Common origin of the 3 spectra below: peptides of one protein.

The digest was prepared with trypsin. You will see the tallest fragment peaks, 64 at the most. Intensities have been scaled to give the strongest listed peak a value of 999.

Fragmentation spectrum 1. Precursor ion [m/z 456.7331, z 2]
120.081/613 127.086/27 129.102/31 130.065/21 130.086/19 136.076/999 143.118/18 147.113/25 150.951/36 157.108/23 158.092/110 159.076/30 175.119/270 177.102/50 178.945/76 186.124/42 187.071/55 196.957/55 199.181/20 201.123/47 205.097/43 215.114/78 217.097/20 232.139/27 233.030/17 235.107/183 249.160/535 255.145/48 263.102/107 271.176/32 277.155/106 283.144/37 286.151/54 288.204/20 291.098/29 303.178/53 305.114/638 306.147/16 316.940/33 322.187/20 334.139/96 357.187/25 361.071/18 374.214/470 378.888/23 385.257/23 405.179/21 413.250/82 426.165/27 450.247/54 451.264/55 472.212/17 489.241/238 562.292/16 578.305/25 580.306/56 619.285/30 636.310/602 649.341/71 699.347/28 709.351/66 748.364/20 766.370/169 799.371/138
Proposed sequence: LYFDAAGR
Estimated confidence: 99%
Identified fragments: 120.081 [Imm-F] | 136.076 [Imm-Y] | 157.108 [y1-H2O] | 158.092 [y1-NH3] | 159.076 [int. DA-CO] | 175.119 [y1] | 187.071 [int. DA] | 215.114 [y2-NH3] | 232.139 [y2] | 249.160 [a2] | 277.155 [b2] | 286.151 [y3-NH3] | 303.178 [y3] | 357.187 [y4-NH3] | 374.214 [y4] | 405.179 [int. FDAA] | 426.165 [int. YFD] | 472.212 [y5-NH3] | 489.241 [y5] | 619.285 [y6-NH3] | 636.310 [y6] | 799.371 [y7]
Likely interfering peptide: DFAQGAFR/2 at m/z 456.22, with 263.102 [b2] | 322.187 [y2] | 334.139 [b3] | 450.247 [y4] | 578.305 [y5] | 649.341 [y6]

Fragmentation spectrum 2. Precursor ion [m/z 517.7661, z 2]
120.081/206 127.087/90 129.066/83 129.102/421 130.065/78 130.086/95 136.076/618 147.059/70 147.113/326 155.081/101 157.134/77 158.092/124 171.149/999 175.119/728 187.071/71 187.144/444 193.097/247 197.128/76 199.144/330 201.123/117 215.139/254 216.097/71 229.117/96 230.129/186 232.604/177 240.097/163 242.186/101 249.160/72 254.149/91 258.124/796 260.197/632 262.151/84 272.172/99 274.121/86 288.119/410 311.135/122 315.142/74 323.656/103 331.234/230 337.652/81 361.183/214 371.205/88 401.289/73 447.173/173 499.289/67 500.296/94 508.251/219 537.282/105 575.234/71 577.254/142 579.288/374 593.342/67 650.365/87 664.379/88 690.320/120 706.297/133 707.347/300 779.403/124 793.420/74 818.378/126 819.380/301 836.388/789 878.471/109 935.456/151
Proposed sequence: VVEQAFGER
Estimated confidence: 99%
Identified fragments: 120.081 [Imm-F] | 158.092 [y1-NH3] | 171.149 [a2] | 175.119 [y1] | 199.144 [b2] | 361.183 [y3] | 508.251 [y4] | 579.288 [y5] | 690.320 [y6-NH3] | 707.347 [y6] | 818.378 [y7-H2O] | 836.388 [y7] | 935.456 [y8]

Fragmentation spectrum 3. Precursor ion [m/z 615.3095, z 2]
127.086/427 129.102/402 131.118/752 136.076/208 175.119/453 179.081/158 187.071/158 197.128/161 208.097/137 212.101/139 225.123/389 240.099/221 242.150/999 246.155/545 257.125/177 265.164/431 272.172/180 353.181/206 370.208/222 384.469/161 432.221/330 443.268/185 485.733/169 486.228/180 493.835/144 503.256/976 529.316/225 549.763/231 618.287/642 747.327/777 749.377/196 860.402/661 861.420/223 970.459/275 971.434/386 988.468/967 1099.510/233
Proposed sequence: LQQIEDAGEAR
Estimated confidence: 99%
Identified fragments: 175.119 [y1] | 187.071 [int. DA] | 225.123 [b2-NH3] | 242.150 [b2] | 246.155 [y2] | 257.125 [int. QQ] | 353.181 [b3-NH3] | 370.208 [b3] | 432.221 [y4] | 485.733 [y9-H2O^2+] | 486.228 [y5-NH3] | 503.256 [y5] | 549.763 [y10-H2O^2+] | 618.287 [y6] | 747.327 [y7] | 860.402 [y8] | 970.459 [y9-H2O] | 971.434 [y9-NH3] | 988.468 [y9] | 1099.510 [y10-NH3]

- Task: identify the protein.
  Nonmuscle myosin heavy chain B (PTSG_03054, F2U445, Salpingoeca rosetta).

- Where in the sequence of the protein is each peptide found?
  LYFDAAGR (313-320), VVEQAFGER (336-344), LQQIEDAGEAR (968-978).

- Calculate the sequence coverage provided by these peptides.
  In residues: 28 of 1319, or 2%.